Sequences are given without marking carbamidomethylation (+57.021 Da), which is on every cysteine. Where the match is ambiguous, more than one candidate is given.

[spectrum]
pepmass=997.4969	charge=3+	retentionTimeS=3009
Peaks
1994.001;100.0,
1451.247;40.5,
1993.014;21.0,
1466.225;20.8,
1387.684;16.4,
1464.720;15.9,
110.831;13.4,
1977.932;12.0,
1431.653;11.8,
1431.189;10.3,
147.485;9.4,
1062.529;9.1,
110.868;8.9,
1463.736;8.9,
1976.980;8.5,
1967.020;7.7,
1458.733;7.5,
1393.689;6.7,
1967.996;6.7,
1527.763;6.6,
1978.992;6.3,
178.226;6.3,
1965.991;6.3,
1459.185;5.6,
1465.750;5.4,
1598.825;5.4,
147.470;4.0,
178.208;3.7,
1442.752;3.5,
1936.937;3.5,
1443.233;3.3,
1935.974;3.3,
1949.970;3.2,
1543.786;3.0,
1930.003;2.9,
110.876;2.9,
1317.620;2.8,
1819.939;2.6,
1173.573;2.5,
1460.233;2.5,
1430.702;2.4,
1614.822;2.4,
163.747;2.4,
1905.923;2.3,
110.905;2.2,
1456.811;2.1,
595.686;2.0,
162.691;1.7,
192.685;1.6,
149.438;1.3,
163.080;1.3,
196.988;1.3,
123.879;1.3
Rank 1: LSHDTYSLQLM[Oxidation]AALLENECQILQQR
Estimated probability: 90%
Modified residues: oxidation on M11; Formula: C127H208N36O43S2; Calculated mass: 2989.4637 Da; Error: +1.7 ppm; Explained intensity: 18%; Cleavages seen: 6 of 24; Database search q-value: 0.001; Neutral mass: 2989.469 Da
Matched peaks: z23²⁺ 1387.684 | c13 1464.720 | z24²⁺ 1431.189 | c9 1062.529 | c12 1393.689 | z12 1527.763 | z13 1598.825 | z16 1930.003 | c16 1819.939 | z9+H 1173.573

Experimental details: The sample: run type: standard; material: synthetic tryptic peptide pool. The instrument was Orbitrap Fusion ETD, and the fragmentation method was ETD. Sample: chemically synthesised peptides.